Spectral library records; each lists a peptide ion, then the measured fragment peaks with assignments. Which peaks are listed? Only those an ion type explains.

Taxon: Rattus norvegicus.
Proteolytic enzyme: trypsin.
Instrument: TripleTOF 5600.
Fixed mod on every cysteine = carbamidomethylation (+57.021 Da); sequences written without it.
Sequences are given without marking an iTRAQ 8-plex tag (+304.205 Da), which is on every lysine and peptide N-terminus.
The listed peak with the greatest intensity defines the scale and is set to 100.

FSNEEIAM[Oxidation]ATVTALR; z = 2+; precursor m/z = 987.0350
175.121 58 y1
271.184 34 y2-NH3
305.216 35 intact tag
342.216 51 y3-NH3
359.238 84 y3
452.281 100 b1
460.295 45 y4
539.317 45 b2
559.369 39 y5
635.343 30 b3-H2O
642.391 30 y6-H2O
653.345 56 b3
660.414 30 y6
814.481 41 y8-CH4SO
955.031 72 p-CH4SO++
1095.579 34 b7
Certainty: 99%